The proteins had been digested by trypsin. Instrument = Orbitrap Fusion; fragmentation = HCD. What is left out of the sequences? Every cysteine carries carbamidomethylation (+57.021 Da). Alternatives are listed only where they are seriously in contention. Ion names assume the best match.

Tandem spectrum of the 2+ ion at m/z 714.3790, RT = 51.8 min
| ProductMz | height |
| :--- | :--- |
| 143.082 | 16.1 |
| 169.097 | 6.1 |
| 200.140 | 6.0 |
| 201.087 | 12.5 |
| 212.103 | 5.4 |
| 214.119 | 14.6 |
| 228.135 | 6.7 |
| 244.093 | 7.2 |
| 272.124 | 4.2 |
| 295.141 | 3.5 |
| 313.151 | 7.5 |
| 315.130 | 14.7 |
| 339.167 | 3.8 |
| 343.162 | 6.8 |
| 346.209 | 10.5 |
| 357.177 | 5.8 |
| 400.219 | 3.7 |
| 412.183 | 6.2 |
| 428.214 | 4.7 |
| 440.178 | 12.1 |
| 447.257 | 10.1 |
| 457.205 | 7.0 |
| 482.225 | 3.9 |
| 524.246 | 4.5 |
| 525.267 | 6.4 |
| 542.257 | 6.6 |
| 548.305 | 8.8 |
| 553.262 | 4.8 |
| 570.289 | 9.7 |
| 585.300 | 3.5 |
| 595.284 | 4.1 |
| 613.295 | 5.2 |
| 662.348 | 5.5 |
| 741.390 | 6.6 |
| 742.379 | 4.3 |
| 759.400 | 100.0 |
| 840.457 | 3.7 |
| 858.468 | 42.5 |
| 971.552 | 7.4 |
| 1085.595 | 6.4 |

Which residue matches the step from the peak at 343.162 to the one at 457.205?
Subtraction gives 114.043, which matches the residue mass of asparagine (N) (114.043).

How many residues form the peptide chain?
It has 15 residues.

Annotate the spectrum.
143.082 (b2), 200.140 (y2-H2O), 201.087 (internal-AE), 212.103 (internal-PN), 214.119 (b3), 228.135 (internal-NI), 244.093 (internal-EN), 272.124 (internal-AAE), 295.141 (internal-PNT-H2O), 313.151 (internal-PNT), 315.130 (internal-AEN), 339.167 (internal-ENI-H2O), 343.162 (b4), 346.209 (y4), 357.177 (internal-ENI), 428.214 (internal-AENI), 440.178 (b5-NH3), 447.257 (y5), 457.205 (b5), 542.257 (internal-PNTTGA), 548.305 (y6), 553.262 (b6-NH3), 570.289 (b6), 662.348 (y7), 741.390 (y8-H2O), 742.379 (y8-NH3), 759.400 (y8), 840.457 (y9-H2O), 858.468 (y9), 971.552 (y10), 1085.595 (y11)

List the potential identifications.
AAAENIVPNTTGAAK
Confidence: firm, 99%

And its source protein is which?
Glyceraldehyde-3-phosphate dehydrogenase (gap, D5RAR0), residues 201 to 215.

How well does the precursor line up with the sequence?
Error +1.3 ppm vs. calculated m/z 714.3781.

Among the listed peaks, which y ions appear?
y4, y5, y6, y7, y8, y9, y10 and y11.